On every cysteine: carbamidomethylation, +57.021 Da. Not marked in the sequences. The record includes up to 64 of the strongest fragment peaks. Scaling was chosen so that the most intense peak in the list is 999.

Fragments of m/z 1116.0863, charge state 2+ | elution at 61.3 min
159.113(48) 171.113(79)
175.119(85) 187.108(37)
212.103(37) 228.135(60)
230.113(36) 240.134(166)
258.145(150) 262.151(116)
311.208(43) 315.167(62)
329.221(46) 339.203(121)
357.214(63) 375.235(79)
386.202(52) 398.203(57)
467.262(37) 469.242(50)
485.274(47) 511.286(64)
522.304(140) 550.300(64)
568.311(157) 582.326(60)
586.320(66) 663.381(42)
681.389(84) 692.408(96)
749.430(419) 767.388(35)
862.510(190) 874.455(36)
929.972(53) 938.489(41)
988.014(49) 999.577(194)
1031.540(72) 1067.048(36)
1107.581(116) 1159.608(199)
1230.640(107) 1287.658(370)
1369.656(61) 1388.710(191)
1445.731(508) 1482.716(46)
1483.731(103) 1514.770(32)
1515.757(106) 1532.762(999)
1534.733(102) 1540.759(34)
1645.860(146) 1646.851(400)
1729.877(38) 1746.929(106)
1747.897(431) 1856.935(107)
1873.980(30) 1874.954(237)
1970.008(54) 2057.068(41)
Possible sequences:
1) VASVQTISGTGACHLGGLFLSR, probability 0.99
Elemental formula: C96H159N29O30S
Matched intensity: 73%
Bond coverage: 19 of 21
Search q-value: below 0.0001
Protein's organism: Sordaria macrospora
Marked peaks:
159.113(48)(int(SV-CO)) 171.113(79)(b_2)
175.119(85)(y_1) 187.108(37)(int(SV))
212.103(37)(int(QT-H2O)) 228.135(60)(int(VQ))
230.113(36)(int(QT)) 240.134(166)(b_3-H2O)
258.145(150)(b_3) 262.151(116)(y_2)
311.208(43)(none) 315.167(62)(int(SVQ))
329.221(46)(a_4) 339.203(121)(b_4-H2O)
357.214(63)(b_4) 375.235(79)(y_3)
386.202(52)(int(ASVQ)) 398.203(57)(none)
467.262(37)(b_5-H2O) 469.242(50)(none)
485.274(47)(b_5) 511.286(64)(none)
522.304(140)(y_4) 550.300(64)(none)
568.311(157)(b_6-H2O) 582.326(60)(none)
586.320(66)(b_6) 663.381(42)(none)
681.389(84)(b_7-H2O) 692.408(96)(y_6)
749.430(419)(y_7) 767.388(35)(none)
862.510(190)(y_8) 874.455(36)(none)
929.972(53)(none) 938.489(41)(none)
988.014(49)(none) 999.577(194)(y_9)
1031.540(72)(none) 1067.048(36)(none)
1107.581(116)(prec-NH3²⁺) 1159.608(199)(y_10)
1230.640(107)(y_11) 1287.658(370)(y_12)
1369.656(61)(b_14) 1388.710(191)(y_13)
1445.731(508)(y_14) 1482.716(46)(none)
1483.731(103)(none) 1514.770(32)(none)
1515.757(106)(none) 1532.762(999)(y_15)
1534.733(102)(none) 1540.759(34)(none)
1645.860(146)(y_16) 1646.851(400)(none)
1729.877(38)(y_17-NH3) 1746.929(106)(none)
1747.897(431)(none) 1856.935(107)(b_19)
1873.980(30)(none) 1874.954(237)(y_18)
1970.008(54)(b_20) 2057.068(41)(none)

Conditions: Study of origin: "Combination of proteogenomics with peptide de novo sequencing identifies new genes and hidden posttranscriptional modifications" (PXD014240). The sample was taken from Sordaria macrospora. Conditions of this sample: strain: R19027 (wild type); genotype: wild type; genome: PRJNA391581; material: mycelium; time: 7 days; medium: BMM liquid medium; method: trypsin digestion, pH 8. Proteolytic enzyme: trypsin.